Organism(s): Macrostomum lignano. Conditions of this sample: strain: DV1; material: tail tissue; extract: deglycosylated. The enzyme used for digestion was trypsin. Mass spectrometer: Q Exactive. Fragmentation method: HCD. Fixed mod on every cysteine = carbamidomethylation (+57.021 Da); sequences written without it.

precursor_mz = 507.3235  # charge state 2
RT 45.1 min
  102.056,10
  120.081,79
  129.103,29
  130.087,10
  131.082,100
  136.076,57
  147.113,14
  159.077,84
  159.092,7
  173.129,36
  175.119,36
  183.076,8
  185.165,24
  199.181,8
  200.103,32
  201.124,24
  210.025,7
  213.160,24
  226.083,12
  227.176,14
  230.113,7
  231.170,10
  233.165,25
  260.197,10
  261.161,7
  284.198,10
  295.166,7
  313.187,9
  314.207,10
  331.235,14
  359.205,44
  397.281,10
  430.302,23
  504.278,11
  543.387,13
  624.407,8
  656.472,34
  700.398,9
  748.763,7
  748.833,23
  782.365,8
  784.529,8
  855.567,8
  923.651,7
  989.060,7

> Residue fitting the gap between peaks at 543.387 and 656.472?
A gap of 113.085 fits leucine or isoleucine (L/I), residue mass 113.084.

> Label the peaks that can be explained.
  147.113 y(1) +K
  260.197 y(2) +L
  331.235 y(3) +A
  430.302 y(4) +V
  543.387 y(5) +L
  656.472 y(6) +L
  784.529 y(7) +Q
  855.567 y(8) +A
  159.077 b(2) +SA
  230.113 b(3) +A
  129.103 y(1)-H2O
  130.087 y(1)-NH3
  314.207 y(3)-NH3
  131.082 a(2)
  284.198 internal LVA
  313.187 internal AQL
  397.281 internal LLVA

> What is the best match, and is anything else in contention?
SAAQLLVALK
Confidence: 99%
Other contenders: none close

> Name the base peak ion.
The m/z 131.082 peak is a(2), meaning the first 2 residues (SA), charge 1+, minus CO.